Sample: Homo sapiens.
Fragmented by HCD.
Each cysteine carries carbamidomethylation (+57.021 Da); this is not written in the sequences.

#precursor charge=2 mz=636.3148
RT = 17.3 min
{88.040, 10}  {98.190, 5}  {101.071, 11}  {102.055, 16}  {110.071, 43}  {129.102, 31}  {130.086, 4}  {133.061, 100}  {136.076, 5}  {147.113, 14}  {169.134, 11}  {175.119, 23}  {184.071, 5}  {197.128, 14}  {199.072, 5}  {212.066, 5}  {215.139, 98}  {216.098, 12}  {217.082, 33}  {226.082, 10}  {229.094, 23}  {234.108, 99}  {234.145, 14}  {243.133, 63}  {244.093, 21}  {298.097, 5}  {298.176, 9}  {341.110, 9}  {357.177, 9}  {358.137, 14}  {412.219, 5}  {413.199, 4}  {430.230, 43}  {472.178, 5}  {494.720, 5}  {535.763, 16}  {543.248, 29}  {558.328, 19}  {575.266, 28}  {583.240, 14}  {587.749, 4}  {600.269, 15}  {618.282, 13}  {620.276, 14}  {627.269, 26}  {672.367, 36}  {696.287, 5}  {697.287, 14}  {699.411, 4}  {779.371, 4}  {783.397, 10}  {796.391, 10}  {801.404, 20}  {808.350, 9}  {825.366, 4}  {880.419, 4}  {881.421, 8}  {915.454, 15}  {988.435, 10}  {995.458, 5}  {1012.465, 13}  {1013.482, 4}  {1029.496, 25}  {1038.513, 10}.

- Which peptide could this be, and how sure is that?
  LENNENKPVTN (confidence 99%)

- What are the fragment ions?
  133.061 y1; 234.108 y2; 430.230 y4; 558.328 y5; 672.367 y6; 801.404 y7; 915.454 y8; 1029.496 y9; 243.133 b2; 357.177 b3; 600.269 b5; 1038.513 b9; 216.098 y2-H2O; 217.082 y2-NH3; 412.219 y4-H2O; 413.199 y4-NH3; 783.397 y7-H2O; 1012.465 y9-NH3; 583.240 b5-NH3; 696.287 b6-H2O; 697.287 b6-NH3; 825.366 b7-NH3; 215.139 a2; 169.134 internal PV-CO; 197.128 internal PV; 226.082 internal EN-H2O; 229.094 internal NN; 244.093 internal EN; 298.176 internal PVT; 358.137 internal ENN; 472.178 internal NNEN; 102.055 imm(E)

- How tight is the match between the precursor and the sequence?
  -0.2 ppm, based on a calculated m/z of 636.3149.

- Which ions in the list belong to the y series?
  y1, y2, y4, y5, y6, y7, y8 and y9.

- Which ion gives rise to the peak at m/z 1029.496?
  The ion y9 accounts for m/z 1029.496: the last 9 residues (NNENKPVTN), charge 1+.